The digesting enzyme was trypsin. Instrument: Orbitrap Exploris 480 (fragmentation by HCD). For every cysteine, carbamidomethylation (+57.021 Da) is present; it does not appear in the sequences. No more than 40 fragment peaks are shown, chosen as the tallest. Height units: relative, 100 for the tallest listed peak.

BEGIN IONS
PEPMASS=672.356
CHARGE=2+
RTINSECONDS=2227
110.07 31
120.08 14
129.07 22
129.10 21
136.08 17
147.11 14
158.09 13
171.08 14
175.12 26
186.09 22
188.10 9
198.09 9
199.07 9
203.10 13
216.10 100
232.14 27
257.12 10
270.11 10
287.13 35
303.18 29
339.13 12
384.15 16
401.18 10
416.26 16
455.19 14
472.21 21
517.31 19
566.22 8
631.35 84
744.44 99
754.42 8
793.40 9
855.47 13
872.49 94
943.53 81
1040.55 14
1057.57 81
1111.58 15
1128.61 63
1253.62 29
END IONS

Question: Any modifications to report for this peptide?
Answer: No, none.

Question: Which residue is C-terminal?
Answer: Arginine (R)

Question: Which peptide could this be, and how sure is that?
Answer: TNANAQINTLAGR
How sure: 99%
Competing matches: none

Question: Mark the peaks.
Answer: 129.07 int(AG), 158.09 y1-17, 175.12 y1, 186.09 int(NA), 188.10 a2, 198.09 b2-18, 199.07 b2-17, 216.10 b2, 232.14 y2, 257.12 int(ANA), 270.11 b3-17, 287.13 b3, 303.18 y3, 384.15 b4-17, 401.18 b4, 416.26 y4, 455.19 b5-17, 472.21 b5, 517.31 y5, 631.35 y6, 744.44 y7, 855.47 y8-17, 872.49 y8, 943.53 y9, 1040.55 y10-17, 1057.57 y10, 1111.58 y11-17, 1128.61 y11

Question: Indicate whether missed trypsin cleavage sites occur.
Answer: Zero missed sites.

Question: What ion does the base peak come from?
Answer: The ion b2 accounts for m/z 216.10: the first 2 residues (TN), charge 1+.

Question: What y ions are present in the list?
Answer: y1, y2, y3, y4, y5, y6, y7, y8, y9, y10 and y11.

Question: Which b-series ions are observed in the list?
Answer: b2, b3, b4 and b5.